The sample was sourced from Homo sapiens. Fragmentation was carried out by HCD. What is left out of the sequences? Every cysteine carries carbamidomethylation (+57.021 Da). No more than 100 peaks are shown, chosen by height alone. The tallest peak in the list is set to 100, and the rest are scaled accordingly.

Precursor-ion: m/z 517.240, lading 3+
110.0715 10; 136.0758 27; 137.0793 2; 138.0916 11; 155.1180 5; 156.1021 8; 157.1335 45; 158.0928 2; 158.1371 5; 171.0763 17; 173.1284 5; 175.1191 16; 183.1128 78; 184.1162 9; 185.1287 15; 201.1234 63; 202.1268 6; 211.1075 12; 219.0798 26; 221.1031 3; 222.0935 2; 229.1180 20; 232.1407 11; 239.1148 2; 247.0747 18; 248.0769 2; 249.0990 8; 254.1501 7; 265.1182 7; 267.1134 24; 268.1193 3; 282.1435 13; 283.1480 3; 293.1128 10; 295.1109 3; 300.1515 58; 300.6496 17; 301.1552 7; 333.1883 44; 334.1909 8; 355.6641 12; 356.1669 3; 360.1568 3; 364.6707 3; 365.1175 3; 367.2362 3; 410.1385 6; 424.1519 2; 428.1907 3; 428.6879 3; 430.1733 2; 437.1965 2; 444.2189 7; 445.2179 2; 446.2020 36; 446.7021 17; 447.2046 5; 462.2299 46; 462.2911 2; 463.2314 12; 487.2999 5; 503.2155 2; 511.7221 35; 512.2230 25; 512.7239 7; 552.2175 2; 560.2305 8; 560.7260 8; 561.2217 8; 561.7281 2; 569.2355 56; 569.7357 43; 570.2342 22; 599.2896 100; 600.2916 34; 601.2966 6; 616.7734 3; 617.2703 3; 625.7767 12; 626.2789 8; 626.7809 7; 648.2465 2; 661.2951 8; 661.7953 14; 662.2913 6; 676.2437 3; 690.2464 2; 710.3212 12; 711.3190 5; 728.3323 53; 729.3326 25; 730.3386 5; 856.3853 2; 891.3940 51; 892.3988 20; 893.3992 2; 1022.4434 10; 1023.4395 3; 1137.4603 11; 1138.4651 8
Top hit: EVALDMYEHETGR (prob. 90%)
Mods: none | Theoretical neutral mass: 1548.6879 Da | Measured neutral mass: 1548.698 Da | Residues the ladder does not order: E1-V2
Assignments: 110.0715: H immonium; 136.0758: Y immonium; 137.0793: Y immonium 13C; 157.1335: internal-AL-CO; 158.0928: y1-NH3; 158.1371: internal-AL-CO 13C; 175.1191: y1; 185.1287: internal-AL; 201.1234: a2; 202.1268: a2 13C; 211.1075: b2-H2O; 219.0798: internal-DM-CO; 229.1180: b2; 232.1407: y2; 247.0747: internal-DM; 248.0769: internal-DM 13C; 265.1182: internal-YE-CO; 282.1435: b3-H2O; 283.1480: b3-H2O 13C; 293.1128: internal-YE; 295.1109: internal-MY; 333.1883: y3; 334.1909: y3 13C; 355.6641: y6-H2O++; 356.1669: y6-H2O++ 13C; 360.1568: internal-LDM; 364.6707: y6++; 410.1385: internal-DMY; 424.1519: internal-MYE; 430.1733: internal-YEH; 437.1965: y7-H2O++; 444.2189: y4-H2O; 445.2179: y4-H2O 13C; 446.2020: y7++; 446.7021: y7++ 13C; 447.2046: y7++ 13C2; 462.2299: y4; 463.2314: y4 13C; 511.7221: y8++; 512.2230: y8++ 13C; 512.7239: y8++ 13C2; 560.2305: y9-H2O++; 560.7260: y9-NH3++; 569.2355: y9++; 569.7357: y9++ 13C; 570.2342: y9++ 13C2; 599.2896: y5; 600.2916: y5 13C; 601.2966: y5 13C2; 616.7734: y10-H2O++; 617.2703: y10-NH3++; 625.7767: y10++; 626.2789: y10++ 13C; 626.7809: y10++ 13C2; 661.2951: y11++; 710.3212: y6-H2O; 711.3190: y6-H2O 13C; 728.3323: y6; 729.3326: y6 13C; 730.3386: y6 13C2; 891.3940: y7; 892.3988: y7 13C; 893.3992: y7 13C2; 1022.4434: y8; 1023.4395: y8 13C; 1137.4603: y9; 1138.4651: y9 13C